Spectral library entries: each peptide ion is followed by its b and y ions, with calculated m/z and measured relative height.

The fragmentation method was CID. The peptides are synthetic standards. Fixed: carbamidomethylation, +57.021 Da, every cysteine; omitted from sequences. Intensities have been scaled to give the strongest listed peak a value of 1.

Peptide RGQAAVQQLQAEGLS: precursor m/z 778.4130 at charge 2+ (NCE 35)
669.350;1.00 "b13²⁺"
725.892;0.86 "b14²⁺"
717.378;0.35 "y7"
640.839;0.22 "b12²⁺"
711.390;0.22 "b7"
1080.591;0.19 "b10"
576.318;0.16 "b11²⁺"
952.532;0.16 "b9"
583.331;0.15 "b6"
1151.628;0.13 "b11"
604.294;0.09 "y6"
839.448;0.09 "b8"
973.495;0.09 "y9"
476.235;0.08 "y5"
540.799;0.06 "b10²⁺"
845.436;0.05 "y8"
1280.671;0.05 "b12"
405.198;0.04 "y4"
484.263;0.04 "b5"
476.770;0.03 "b9²⁺"
342.188;0.02 "b3"
413.226;0.02 "b4"
1072.563;0.02 "y10"
1143.600;0.01 "y11"
1337.692;0.01 "b13"

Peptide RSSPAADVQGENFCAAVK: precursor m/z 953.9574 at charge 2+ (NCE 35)
685.326;1.00 "b7"
1222.589;0.75 "y11"
912.453;0.40 "b9"
832.391;0.30 "y16²⁺"
1098.517;0.29 "b11"
831.370;0.26 "b16²⁺"
880.905;0.25 "b17²⁺"
784.395;0.23 "b8"
1661.734;0.22 "b16"
809.397;0.21 "y7"
680.318;0.20 "b13²⁺"
1359.629;0.19 "b13"
995.461;0.18 "y9"
1212.560;0.18 "b12"
1760.802;0.18 "b17"
795.852;0.15 "b15²⁺"
1590.697;0.14 "b15"
1123.520;0.11 "y10"
1519.659;0.11 "b14"
570.299;0.10 "b6"
938.440;0.10 "y8"
669.311;0.08 "y12²⁺"
695.354;0.08 "y6"
760.333;0.07 "b14²⁺"
969.475;0.07 "b10"
1337.615;0.07 "y12"
388.255;0.06 "y4"
548.286;0.06 "y5"
1576.742;0.06 "y15"
1663.774;0.06 "y16"
788.875;0.05 "y15²⁺"
499.262;0.04 "b5"
606.784;0.04 "b12²⁺"
1408.653;0.04 "y13"
317.218;0.03 "y3"
485.241;0.03 "b10²⁺"
549.762;0.03 "b11²⁺"
704.830;0.03 "y13²⁺"
1750.807;0.03 "y17"
331.172;0.02 "b3"
428.225;0.02 "b4"
740.348;0.02 "y14²⁺"
875.907;0.02 "y17²⁺"
456.730;0.01 "b9²⁺"
1479.690;0.01 "y14"

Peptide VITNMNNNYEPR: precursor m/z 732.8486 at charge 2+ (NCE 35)
626.772;1.00 "y10²⁺"
906.406;0.92 "y7"
272.172;0.91 "y2"
1193.526;0.65 "b10"
401.214;0.62 "y3"
1252.537;0.42 "y10"
1037.447;0.37 "y8"
559.291;0.34 "b5"
1151.490;0.33 "y9"
1064.483;0.30 "b9"
564.278;0.28 "y4"
792.363;0.27 "y6"
678.321;0.26 "y5"
683.314;0.17 "y11²⁺"
576.249;0.14 "y9²⁺"
673.334;0.13 "b6"
519.227;0.12 "y8²⁺"
787.377;0.12 "b7"
314.207;0.08 "b3"
901.420;0.08 "b8"
428.250;0.07 "b4"
1290.578;0.05 "b11"
213.160;0.02 "b2"

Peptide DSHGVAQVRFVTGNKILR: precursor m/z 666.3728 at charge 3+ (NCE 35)
829.497;1.00 "y15²⁺"
751.452;0.33 "y13²⁺"
801.494;0.15 "y7"
800.986;0.10 "y14²⁺"
715.933;0.06 "y12²⁺"
649.336;0.05 "b12²⁺"
496.215;0.04 "b5"
651.904;0.04 "y11²⁺"
898.026;0.04 "y16²⁺"
322.216;0.03 "y5²⁺"
397.147;0.03 "b4"
602.370;0.03 "y10²⁺"
340.125;0.02 "b3"
549.278;0.02 "b10²⁺"
700.446;0.02 "y6"
1047.631;0.02 "y9"
401.287;0.01 "y3"
475.744;0.01 "b9²⁺"
567.252;0.01 "b6"
643.425;0.01 "y5"
798.916;0.01 "b15²⁺"
912.000;0.01 "b17²⁺"